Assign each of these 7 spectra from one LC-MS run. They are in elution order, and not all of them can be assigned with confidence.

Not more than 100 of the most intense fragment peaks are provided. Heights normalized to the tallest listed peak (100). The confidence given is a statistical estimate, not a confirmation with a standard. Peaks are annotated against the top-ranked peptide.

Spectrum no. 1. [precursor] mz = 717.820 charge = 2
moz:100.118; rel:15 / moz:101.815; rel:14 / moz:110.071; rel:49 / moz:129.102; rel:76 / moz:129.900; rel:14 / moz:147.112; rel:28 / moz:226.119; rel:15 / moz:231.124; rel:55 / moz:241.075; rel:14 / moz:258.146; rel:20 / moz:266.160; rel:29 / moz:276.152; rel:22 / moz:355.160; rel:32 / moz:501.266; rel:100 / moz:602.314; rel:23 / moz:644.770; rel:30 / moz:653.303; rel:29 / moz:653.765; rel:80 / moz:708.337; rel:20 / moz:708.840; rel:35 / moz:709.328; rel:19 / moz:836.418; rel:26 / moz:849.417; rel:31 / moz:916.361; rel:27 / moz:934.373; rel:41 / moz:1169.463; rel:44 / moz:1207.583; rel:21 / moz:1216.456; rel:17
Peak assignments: 110.071 [imm. H], 129.102 [y1-H2O], 147.112 [y1], 226.119 [PQ internal], 241.075 [HC internal], 258.146 [y2-H2O], 266.160 [b2], 276.152 [y2], 355.160 [PQE internal], 501.266 [y4], 602.314 [y5], 644.770 [b11++], 653.765 [y11++], 836.418 [y7], 916.361 [b8-H2O], 934.373 [b8], 1169.463 [y10]
Matches:
1. KHCDDSFTPQEK (0.99)
Matched intensity: 71%
Protein's organism: Homo sapiens

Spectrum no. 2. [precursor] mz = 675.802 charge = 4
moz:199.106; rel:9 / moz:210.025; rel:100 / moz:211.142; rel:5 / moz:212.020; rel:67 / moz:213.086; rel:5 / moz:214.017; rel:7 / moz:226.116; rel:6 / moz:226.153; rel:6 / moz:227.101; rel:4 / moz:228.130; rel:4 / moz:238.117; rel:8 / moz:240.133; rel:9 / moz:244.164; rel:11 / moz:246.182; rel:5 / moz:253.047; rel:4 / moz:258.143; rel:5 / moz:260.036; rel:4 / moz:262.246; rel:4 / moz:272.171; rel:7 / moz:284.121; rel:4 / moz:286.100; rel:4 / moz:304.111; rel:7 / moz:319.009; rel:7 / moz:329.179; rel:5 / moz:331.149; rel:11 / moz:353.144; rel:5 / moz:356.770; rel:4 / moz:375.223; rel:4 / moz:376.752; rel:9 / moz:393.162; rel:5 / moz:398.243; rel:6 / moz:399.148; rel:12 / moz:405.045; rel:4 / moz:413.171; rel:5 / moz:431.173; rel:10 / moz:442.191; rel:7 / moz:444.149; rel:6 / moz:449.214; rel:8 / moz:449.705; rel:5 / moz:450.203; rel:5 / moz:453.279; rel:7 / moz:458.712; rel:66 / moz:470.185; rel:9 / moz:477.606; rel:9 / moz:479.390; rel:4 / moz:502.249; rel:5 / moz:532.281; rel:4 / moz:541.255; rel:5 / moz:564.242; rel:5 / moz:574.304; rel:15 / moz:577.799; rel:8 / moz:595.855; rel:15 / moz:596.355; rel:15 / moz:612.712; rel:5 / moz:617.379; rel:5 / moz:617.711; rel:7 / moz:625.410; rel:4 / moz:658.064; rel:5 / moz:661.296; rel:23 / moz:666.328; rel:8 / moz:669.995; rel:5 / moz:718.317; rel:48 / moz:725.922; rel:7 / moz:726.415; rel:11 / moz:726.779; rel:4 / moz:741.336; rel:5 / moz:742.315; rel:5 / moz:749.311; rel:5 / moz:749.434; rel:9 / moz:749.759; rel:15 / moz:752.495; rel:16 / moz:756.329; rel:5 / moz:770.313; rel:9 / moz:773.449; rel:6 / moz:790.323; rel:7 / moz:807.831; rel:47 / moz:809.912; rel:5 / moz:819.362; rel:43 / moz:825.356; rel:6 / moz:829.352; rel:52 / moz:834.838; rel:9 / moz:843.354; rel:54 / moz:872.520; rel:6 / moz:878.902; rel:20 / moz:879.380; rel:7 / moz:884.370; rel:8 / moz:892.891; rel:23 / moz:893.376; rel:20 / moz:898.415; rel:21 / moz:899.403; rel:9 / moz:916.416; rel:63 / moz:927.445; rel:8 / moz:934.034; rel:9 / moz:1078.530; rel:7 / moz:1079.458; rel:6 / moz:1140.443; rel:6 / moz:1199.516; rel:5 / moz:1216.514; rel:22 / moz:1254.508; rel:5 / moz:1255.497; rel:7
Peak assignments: 199.106 [PT internal], 213.086 [PD internal], 240.133 [EK-H2O internal], 258.143 [EK internal], 284.121 [PGE internal], 286.100 [b3-H2O], 304.111 [b3], 329.179 [y3-NH3], 331.149 [y6++], 399.148 [PGED internal], 449.214 [y4], 449.705 [y9-H2O++], 450.203 [y9-NH3++], 458.712 [y9++], 470.185 [PGEDA internal], 541.255 [y16+++], 564.242 [y5], 661.296 [y6], 718.317 [y7], 790.323 [b7], 807.831 [b15++], 819.362 [y8], 834.838 [b16-NH3++], 843.354 [b16++], 884.370 [b17-NH3++], 892.891 [b17++], 898.415 [y9-H2O], 899.403 [y9-NH3], 916.416 [y9], 1079.458 [b10], 1216.514 [b11]
Matches:
1. SSEKNEDFAAHPGEDAVPTGPDCQAK (0.90)
Matched intensity: 44%
Protein's organism: Homo sapiens

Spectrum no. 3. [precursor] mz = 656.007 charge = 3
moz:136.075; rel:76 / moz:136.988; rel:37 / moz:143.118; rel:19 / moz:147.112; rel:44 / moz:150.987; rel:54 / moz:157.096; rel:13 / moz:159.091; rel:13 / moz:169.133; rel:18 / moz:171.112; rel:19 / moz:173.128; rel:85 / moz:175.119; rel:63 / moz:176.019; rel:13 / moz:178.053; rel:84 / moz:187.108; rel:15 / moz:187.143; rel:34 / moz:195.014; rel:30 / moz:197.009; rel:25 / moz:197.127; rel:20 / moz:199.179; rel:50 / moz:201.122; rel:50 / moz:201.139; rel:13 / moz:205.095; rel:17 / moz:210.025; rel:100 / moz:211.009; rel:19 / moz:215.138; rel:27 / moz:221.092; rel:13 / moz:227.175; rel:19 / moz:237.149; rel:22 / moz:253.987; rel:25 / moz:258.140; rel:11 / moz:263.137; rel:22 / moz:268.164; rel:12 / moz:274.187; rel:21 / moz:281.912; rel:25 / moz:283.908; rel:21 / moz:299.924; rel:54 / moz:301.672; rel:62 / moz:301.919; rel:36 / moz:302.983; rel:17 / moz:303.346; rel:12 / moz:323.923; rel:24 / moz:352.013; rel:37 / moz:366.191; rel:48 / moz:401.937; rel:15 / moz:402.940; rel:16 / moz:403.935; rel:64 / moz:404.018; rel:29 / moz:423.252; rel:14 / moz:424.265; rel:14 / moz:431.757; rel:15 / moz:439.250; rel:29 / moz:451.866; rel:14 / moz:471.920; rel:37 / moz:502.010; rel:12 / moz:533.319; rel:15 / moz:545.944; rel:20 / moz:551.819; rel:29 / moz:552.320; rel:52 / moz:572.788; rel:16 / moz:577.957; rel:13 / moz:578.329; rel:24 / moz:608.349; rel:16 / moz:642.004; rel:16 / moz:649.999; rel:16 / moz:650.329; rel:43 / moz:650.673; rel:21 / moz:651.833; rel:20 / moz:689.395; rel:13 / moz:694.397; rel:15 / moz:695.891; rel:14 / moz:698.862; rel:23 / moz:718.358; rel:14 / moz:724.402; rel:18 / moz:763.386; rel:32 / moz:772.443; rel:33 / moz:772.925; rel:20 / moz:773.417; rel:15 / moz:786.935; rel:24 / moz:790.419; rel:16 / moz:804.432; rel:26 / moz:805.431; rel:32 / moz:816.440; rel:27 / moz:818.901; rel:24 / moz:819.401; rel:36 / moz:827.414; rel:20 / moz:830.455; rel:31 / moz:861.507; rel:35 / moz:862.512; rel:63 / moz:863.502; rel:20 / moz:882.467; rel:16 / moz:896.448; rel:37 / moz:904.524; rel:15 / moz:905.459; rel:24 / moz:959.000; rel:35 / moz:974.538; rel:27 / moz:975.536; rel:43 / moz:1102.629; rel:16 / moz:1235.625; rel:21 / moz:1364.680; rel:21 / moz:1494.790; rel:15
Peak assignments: no assignments
Matches: no reliable match

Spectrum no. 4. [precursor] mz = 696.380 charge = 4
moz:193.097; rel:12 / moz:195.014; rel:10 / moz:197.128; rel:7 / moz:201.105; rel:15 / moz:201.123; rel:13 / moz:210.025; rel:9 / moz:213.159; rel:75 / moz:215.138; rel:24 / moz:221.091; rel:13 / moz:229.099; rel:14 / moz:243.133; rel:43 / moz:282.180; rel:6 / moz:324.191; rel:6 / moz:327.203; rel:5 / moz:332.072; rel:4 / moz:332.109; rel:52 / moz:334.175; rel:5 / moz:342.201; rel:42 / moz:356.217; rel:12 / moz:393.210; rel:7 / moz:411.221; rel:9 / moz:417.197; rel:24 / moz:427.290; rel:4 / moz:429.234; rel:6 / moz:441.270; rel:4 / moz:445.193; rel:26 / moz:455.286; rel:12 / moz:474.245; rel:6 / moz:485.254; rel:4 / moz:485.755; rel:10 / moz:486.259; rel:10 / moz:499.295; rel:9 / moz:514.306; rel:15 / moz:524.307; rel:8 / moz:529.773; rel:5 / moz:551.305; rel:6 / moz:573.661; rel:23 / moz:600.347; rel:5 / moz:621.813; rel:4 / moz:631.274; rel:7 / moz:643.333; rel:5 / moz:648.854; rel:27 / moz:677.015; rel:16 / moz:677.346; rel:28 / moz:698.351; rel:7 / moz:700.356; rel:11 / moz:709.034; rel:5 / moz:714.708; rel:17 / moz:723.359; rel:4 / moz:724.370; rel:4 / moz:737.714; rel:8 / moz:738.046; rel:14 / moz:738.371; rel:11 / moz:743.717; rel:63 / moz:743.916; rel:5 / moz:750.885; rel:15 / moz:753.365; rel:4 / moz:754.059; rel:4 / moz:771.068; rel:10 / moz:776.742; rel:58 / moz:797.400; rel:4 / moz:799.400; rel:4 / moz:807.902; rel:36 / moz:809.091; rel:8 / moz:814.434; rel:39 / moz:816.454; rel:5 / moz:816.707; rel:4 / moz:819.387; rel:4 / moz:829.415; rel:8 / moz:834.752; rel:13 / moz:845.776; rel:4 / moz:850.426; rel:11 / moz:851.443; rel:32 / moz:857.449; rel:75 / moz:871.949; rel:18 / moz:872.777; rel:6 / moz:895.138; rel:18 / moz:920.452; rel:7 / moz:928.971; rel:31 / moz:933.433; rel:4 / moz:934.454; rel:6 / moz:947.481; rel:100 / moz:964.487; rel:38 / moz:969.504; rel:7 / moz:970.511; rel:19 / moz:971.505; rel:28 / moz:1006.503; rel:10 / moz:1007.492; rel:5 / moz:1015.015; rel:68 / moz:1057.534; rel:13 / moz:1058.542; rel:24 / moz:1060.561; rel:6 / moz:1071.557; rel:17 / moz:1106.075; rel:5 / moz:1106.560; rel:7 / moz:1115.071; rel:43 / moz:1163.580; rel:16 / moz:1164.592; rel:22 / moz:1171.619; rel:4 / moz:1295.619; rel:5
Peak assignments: 197.128 [IT-H2O internal], 201.123 [SI internal], 213.159 [b2], 215.138 [IT internal], 243.133 [LE internal], 324.191 [b3-H2O], 342.201 [b3], 356.217 [LEL internal], 427.290 [a4], 429.234 [ELVS internal], 455.286 [b4], 499.295 [y5], 514.306 [y10++], 600.347 [y6], 643.333 [y19+++], 648.854 [y13++], 677.015 [y20+++], 677.346 [y20+++ isotope], 700.356 [y14++], 714.708 [y21+++], 743.717 [y22+++], 750.885 [y15++], 776.742 [y23+++], 799.400 [y16-NH3++], 807.902 [y16++], 814.434 [y24+++], 857.449 [y25+++], 871.949 [y17++], 895.138 [y26+++], 920.452 [y18-NH3++], 928.971 [y18++], 964.487 [y19++], 1006.503 [y20-NH3++], 1015.015 [y20++], 1071.557 [y21++], 1106.075 [y22-H2O++], 1106.560 [y22-NH3++], 1115.071 [y22++], 1164.592 [y23++]
Matches:
1. VLELVSITANKNTCPGDRSAITPGGLR (0.99)
Matched intensity: 57%

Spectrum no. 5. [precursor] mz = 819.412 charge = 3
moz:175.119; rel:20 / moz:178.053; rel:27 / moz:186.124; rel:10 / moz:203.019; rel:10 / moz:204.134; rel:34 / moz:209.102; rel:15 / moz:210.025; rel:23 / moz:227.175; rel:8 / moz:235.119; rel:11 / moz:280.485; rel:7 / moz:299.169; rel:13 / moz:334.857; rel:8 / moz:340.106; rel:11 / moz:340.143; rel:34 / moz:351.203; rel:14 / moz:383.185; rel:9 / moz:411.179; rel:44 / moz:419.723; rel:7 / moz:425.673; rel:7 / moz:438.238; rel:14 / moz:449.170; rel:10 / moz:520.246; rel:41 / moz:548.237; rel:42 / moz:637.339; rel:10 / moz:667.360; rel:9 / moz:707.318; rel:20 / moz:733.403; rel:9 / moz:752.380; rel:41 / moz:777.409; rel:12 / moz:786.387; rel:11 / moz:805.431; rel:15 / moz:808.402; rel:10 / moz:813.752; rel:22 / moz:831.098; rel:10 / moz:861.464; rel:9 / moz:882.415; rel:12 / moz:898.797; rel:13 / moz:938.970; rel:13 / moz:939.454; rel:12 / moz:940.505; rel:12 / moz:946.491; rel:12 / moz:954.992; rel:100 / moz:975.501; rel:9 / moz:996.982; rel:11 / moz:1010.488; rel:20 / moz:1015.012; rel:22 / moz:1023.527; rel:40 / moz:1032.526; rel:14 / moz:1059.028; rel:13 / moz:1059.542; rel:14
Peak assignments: 186.124 [y2-H2O], 204.134 [y2], 209.102 [HA internal], 235.119 [HP internal], 299.169 [ANL internal], 340.143 [b3], 351.203 [y3], 383.185 [a4], 411.179 [b4], 438.238 [y4], 449.170 [CHAH internal], 520.246 [a5], 548.237 [b5], 786.387 [y22+++], 882.415 [b16++], 946.491 [y18-NH3++], 954.992 [y18++], 1015.012 [y19-NH3++], 1023.527 [y19++], 1059.028 [y20++]
Matches:
1. VCHAHPTLSEAFREANLAASFGK (0.90)
Matched intensity: 55%
Protein's organism: Homo sapiens

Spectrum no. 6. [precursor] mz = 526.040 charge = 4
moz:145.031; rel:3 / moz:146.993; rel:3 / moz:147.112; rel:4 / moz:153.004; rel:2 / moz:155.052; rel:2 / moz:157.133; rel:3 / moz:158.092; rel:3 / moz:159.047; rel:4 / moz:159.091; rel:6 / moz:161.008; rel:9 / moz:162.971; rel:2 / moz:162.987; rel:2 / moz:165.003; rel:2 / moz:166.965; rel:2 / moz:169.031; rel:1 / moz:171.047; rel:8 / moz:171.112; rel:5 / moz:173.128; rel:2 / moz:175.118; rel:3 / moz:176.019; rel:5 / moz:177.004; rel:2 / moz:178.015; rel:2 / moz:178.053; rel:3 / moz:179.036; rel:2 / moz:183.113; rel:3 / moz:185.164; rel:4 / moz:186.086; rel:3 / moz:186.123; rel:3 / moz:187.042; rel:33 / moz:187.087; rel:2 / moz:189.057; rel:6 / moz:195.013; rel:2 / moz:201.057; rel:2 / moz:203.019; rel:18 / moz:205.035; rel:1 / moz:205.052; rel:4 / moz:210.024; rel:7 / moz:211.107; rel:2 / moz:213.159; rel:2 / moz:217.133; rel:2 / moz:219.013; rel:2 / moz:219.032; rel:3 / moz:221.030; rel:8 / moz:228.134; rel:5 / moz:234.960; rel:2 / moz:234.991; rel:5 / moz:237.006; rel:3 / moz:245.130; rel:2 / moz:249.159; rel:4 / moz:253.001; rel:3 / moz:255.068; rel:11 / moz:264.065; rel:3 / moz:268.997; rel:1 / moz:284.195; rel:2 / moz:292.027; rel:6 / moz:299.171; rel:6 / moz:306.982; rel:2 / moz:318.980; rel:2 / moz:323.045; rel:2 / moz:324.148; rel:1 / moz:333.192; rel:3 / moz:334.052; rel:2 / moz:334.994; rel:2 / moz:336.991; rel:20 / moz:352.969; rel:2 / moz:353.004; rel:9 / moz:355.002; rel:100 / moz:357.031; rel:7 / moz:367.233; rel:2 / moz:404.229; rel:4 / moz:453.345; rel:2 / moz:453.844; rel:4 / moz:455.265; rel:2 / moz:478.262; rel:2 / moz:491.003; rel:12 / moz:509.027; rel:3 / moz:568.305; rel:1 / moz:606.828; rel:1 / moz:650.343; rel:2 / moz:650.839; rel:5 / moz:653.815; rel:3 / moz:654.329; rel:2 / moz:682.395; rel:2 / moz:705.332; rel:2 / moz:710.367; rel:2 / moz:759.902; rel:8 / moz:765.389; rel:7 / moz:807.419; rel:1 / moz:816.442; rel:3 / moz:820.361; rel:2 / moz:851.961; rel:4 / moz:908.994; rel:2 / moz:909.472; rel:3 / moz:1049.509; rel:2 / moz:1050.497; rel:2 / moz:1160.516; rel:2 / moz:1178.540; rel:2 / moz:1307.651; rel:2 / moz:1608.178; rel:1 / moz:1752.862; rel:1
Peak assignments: 147.112 [y1], 159.091 [imm. W], 171.112 [b2], 284.195 [b3], 333.192 [y2], 404.229 [y3], 568.305 [y14+++], 653.815 [y10++], 705.332 [y5], 710.367 [y11++], 759.902 [y12++], 816.442 [y13++], 820.361 [y6], 851.961 [y14++], 909.472 [y15++], 1049.509 [y8], 1178.540 [y9]
Matches:
1. GLLN[Deamidated]AIVIKETKDWDAWK (0.85)
2. GLLNAIVIKETKDWDAWK via the M+1 peak (0.05)
A deamidated peptide is hard to tell from a heavier isotope of the unmodified one.
Matched intensity: 12%
Protein's organism: Homo sapiens

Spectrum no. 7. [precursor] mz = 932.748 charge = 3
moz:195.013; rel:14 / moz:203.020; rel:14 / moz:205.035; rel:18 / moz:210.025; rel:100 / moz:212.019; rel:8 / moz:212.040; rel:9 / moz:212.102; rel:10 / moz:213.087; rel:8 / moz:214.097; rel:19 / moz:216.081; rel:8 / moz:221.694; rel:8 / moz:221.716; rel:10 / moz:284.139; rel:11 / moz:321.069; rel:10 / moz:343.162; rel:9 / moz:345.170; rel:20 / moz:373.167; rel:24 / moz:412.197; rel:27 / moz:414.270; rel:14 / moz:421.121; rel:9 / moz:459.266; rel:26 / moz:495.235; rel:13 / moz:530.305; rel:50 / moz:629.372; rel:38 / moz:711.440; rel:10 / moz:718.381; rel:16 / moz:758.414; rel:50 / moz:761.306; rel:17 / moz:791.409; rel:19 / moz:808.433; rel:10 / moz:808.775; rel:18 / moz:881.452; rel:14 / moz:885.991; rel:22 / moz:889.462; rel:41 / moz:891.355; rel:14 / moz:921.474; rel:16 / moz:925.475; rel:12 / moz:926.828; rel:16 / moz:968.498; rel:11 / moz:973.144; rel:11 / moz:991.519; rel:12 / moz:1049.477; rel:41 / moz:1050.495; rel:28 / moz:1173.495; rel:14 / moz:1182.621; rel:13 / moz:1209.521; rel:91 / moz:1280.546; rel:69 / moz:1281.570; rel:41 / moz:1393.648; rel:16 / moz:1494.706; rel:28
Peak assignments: 284.139 [PW internal], 321.069 [C[Carbamidomethyl]C[Carbamidomethyl] internal], 345.170 [a2], 373.167 [b2], 412.197 [PWQ internal], 421.121 [C[Carbamidomethyl]ME internal], 459.266 [y4], 530.305 [y5], 629.372 [y6], 758.414 [y7], 761.306 [b6], 889.462 [y8], 1049.477 [y9], 1173.495 [b9], 1209.521 [y10], 1280.546 [y11], 1393.648 [y12], 1494.706 [y13]
Matches:
1. WWMGAEEPWQTLAC[Carbamidomethyl]C[Carbamidomethyl]MEVANAVR via the M+1 peak (0.99)
Matched intensity: 52%
Protein's organism: Homo sapiens

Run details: The study's record names Homo sapiens and Mus musculus. The sample was digested using trypsin. Recorded on Q Exactive.